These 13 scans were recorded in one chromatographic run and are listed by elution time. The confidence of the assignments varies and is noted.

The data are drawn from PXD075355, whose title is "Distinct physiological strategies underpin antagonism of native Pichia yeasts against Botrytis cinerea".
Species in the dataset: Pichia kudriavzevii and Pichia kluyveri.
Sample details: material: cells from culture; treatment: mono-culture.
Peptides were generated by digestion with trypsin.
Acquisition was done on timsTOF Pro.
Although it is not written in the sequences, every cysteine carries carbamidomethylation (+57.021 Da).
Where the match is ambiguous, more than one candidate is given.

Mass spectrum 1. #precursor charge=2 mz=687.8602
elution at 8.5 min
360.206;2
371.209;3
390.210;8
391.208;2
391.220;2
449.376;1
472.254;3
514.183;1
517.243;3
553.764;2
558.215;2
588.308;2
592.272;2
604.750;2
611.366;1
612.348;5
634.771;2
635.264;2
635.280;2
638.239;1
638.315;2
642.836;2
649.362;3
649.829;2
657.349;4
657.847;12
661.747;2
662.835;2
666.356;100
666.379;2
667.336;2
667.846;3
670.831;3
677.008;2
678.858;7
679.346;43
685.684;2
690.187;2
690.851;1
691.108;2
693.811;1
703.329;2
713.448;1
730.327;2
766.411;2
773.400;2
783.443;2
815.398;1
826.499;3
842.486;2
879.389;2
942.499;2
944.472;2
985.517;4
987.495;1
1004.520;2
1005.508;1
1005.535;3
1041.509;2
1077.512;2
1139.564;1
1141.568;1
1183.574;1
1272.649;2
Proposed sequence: no peptide assigned

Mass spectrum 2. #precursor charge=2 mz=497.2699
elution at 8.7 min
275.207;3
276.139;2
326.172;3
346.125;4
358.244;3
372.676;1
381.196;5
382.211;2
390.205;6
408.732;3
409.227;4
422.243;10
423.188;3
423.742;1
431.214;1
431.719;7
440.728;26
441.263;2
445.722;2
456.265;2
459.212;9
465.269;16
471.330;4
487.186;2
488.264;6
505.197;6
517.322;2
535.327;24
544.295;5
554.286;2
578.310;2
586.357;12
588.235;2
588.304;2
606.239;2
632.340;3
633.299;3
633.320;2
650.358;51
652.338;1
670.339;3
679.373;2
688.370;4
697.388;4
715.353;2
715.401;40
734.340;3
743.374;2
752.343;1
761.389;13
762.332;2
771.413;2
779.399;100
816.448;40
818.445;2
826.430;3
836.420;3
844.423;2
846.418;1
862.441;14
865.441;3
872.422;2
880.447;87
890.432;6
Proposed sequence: LTEDLM(ox)KK (95%)
Mods: oxidation on M6 | Calculated monoisotopic mass: 992.5212 Da
Fragment assignments:
275.207  y(2)+
276.139  int M(ox)K
326.172  b(3)-H2O+
346.125  int TED
358.244  y(3)-CH4SO+
381.196  y(6)-H2O++
390.205  y(6)++
422.243  y(3)+
431.214  a(4)+
431.719  y(7)-H2O++
440.728  y(7)++
459.212  b(4)+
465.269  prec-CH4SO++
471.330  y(4)-CH4SO+
488.264  prec-H2O++
505.197  int EDLM(ox)
517.322  y(4)-H2O+
535.327  y(4)+
554.286  b(5)-H2O+
586.357  y(5)-CH4SO+
632.340  y(5)-H2O+
633.320  y(5)-NH3+
650.358  y(5)+
715.401  y(6)-CH4SO+
761.389  y(6)-H2O+
779.399  y(6)+
816.448  y(7)-CH4SO+
862.441  y(7)-H2O+
880.447  y(7)+

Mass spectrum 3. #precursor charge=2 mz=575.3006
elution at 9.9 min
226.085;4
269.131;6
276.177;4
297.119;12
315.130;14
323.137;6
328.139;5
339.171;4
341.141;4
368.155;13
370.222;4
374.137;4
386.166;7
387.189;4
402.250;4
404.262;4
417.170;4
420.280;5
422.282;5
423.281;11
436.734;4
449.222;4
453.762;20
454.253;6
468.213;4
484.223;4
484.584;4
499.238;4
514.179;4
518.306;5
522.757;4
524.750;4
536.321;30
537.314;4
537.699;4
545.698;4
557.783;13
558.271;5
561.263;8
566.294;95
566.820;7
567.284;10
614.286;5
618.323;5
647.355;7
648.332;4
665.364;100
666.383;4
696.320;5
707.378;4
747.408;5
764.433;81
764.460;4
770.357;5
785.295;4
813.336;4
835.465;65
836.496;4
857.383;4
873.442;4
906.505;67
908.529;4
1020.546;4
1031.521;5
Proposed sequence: ENAAVENFKK (99%)
Mods: none | Calculated monoisotopic mass: 1148.5826 Da
Fragment assignments:
226.085  b(2)-H2O+
297.119  b(3)-H2O+
315.130  b(3)+
368.155  b(4)-H2O+
386.166  b(4)+
422.282  y(3)+
453.762  y(8)++
468.213  b(5)-NH3+
518.306  y(4)-H2O+
536.321  y(4)+
566.294  prec-H2O++
614.286  b(6)+
647.355  y(5)-H2O+
648.332  y(5)-NH3+
665.364  y(5)+
747.408  y(6)-NH3+
764.433  y(6)+
835.465  y(7)+
857.383  b(8)-H2O+
906.505  y(8)+
1020.546  y(9)+

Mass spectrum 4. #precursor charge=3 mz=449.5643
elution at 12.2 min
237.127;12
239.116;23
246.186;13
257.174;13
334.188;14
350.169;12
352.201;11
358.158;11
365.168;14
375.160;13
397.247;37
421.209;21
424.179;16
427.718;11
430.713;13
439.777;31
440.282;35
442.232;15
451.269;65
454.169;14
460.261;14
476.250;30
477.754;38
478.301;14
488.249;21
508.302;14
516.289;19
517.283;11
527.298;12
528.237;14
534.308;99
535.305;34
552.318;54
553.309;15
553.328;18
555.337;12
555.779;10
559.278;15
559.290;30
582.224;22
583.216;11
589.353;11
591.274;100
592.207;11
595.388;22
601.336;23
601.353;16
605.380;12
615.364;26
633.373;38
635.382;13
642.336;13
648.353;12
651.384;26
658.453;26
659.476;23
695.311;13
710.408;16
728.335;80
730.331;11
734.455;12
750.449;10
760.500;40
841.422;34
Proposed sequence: QTYLLHDSNQK (99%)
Mods: none | Calculated monoisotopic mass: 1345.6626 Da
Fragment assignments:
375.160  b(3)-H2O+
421.209  y(7)++
454.169  int HDSN
476.250  y(4)+
477.754  y(8)++
488.249  b(4)-H2O+
527.298  int YLLH
528.237  b(9)-NH3++
559.290  y(9)++
591.274  y(5)+
601.336  b(5)-H2O+
728.335  y(6)+
841.422  y(7)+

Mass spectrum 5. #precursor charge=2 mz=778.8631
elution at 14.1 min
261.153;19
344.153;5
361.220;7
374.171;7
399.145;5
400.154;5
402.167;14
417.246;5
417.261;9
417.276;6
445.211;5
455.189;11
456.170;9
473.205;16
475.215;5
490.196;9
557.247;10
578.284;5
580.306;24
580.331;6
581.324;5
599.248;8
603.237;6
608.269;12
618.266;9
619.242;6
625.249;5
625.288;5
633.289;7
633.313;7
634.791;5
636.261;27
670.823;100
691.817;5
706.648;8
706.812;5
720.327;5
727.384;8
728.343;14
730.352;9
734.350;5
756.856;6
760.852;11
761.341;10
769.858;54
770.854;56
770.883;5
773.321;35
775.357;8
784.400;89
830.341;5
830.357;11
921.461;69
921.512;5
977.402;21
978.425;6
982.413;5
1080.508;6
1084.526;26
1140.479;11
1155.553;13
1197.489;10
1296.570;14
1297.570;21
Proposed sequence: TDGQAYHGFYGVNK (99%)
Mods: none | Calculated monoisotopic mass: 1555.7056 Da | Taxon: Pichia kudriavzevii
Fragment assignments:
261.153  y(2)+
374.171  a(4)+
402.167  b(4)+
417.246  y(4)+
455.189  b(5)-H2O+
456.170  b(5)-NH3+
473.205  b(5)+
578.284  y(10)++
580.306  y(5)+
599.248  b(11)++
608.269  a(6)+
619.242  b(6)-NH3+
636.261  b(6)+
670.823  y(12)++
727.384  y(6)+
728.343  y(13)++
769.858  prec-H2O++
773.321  b(7)+
784.400  y(7)+
830.341  b(8)+
921.461  y(8)+
977.402  b(9)+
1084.526  y(9)+
1140.479  b(10)+
1155.553  y(10)+
1197.489  b(11)+
1296.570  b(12)+
1297.570  b(12)+ iso1

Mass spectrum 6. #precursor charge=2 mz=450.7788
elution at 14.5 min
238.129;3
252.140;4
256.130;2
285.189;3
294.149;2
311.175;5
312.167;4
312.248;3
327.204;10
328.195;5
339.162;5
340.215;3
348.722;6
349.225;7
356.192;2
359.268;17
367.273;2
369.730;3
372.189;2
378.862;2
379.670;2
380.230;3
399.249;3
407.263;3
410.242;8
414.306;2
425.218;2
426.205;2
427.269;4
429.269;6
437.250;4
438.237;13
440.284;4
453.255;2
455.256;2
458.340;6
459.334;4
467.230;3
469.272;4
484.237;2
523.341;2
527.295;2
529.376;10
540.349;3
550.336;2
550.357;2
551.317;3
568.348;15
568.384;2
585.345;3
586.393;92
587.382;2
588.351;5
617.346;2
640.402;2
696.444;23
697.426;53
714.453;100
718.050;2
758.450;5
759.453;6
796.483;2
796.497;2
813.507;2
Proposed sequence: SVQGAVVLK (99%)
Mods: none | Calculated monoisotopic mass: 899.5440 Da | Taxon: Pichia kudriavzevii
Fragment assignments:
285.189  y(6)-NH3++
327.204  int GAVV
356.192  int VQGA
359.268  y(3)+
372.189  b(4)+
407.263  y(8)++
425.218  b(5)-H2O+
426.205  b(5)-NH3+
458.340  y(4)+
529.376  y(5)+
586.393  y(6)+
697.426  y(7)-NH3+
714.453  y(7)+
796.497  y(8)-NH3+
813.507  y(8)+

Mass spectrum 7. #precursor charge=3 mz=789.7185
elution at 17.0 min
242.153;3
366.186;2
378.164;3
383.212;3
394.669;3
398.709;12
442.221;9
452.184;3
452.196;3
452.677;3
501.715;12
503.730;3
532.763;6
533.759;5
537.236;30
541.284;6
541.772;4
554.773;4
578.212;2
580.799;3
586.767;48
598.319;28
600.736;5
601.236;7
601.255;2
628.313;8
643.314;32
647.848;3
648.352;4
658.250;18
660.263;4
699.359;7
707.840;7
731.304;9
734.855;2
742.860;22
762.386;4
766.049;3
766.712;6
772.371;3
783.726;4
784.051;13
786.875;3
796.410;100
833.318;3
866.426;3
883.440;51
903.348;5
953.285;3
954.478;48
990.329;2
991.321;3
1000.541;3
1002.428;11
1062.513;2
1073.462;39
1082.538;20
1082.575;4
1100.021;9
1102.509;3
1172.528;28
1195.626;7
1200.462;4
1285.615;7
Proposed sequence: no peptide assigned

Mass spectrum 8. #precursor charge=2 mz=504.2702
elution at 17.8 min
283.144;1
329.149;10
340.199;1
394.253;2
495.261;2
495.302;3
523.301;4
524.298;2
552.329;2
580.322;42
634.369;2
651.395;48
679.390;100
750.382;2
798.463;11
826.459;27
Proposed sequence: no confident match

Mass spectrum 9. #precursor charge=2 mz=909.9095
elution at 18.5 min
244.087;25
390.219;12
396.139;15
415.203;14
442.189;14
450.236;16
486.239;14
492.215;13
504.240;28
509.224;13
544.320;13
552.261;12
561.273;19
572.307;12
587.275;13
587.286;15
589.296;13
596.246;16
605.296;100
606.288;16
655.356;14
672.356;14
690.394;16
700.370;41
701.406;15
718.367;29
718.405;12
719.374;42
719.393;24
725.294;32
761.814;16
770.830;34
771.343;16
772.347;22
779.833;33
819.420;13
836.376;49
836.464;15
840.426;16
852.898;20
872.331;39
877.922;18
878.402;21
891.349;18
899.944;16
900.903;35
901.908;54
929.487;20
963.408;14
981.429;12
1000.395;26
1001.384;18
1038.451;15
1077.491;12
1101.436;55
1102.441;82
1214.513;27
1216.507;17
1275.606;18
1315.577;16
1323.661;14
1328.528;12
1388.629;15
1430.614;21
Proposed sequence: no peptide assigned

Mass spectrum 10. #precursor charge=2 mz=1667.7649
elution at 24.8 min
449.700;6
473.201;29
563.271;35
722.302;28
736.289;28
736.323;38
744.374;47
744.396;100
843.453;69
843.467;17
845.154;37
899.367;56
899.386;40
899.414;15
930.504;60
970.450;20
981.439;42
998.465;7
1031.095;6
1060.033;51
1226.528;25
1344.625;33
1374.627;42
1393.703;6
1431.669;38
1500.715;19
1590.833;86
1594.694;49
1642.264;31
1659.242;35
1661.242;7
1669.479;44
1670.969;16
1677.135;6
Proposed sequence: GSTDIDFYVGETGWPTEGSNYGASVPSVENAK (60%)
Fragment assignments:
736.323  b(7)+
744.396  y(7)+
843.453  y(8)+
899.386  b(8)+
930.504  y(9)+
998.465  b(9)+
1659.242  prec-NH3++

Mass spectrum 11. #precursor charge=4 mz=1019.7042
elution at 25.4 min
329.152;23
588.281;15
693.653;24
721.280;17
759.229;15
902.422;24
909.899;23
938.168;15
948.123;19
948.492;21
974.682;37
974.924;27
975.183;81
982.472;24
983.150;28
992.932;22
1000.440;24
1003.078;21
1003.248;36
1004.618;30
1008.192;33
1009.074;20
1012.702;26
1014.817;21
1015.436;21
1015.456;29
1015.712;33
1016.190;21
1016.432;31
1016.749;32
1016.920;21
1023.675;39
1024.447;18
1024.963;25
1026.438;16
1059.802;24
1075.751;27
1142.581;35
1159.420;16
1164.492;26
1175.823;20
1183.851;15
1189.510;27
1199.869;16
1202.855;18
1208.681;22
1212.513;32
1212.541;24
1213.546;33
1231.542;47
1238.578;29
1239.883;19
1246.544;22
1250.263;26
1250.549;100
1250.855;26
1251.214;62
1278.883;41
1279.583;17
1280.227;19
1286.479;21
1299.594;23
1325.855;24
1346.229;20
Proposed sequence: unassigned

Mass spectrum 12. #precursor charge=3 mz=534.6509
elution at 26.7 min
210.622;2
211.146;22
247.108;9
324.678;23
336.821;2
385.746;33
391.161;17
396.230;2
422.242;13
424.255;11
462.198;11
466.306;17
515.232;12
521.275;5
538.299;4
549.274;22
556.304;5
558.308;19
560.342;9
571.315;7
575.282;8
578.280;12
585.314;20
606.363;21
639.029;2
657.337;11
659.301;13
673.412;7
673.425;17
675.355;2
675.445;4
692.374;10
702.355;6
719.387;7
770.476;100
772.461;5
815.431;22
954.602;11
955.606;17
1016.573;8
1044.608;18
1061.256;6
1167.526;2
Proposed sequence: YTGNIVALPIVNSLK (90%)
Mods: none | Calculated monoisotopic mass: 1600.9188 Da
Fragment assignments:
211.146  int LP
247.108  b(2)-H2O+
385.746  y(7)++
424.255  int PIVN
521.275  a(5)+
549.274  b(5)+
560.342  y(5)+
673.425  y(6)+
702.355  b(7)-NH3+
770.476  y(7)+
815.431  b(8)-NH3+
954.602  y(9)+

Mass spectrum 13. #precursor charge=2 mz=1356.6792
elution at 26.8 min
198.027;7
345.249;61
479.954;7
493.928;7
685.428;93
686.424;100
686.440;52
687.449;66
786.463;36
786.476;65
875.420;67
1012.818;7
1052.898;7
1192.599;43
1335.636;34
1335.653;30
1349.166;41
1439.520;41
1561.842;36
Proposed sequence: VVMVNWYGDSALEMSMITPSGVVVK (60%)
Fragment assignments:
345.249  y(3)+
685.428  y(7)+
786.476  y(8)+
875.420  b(7)-NH3+
1335.636  b(12)+
1561.842  y(15)+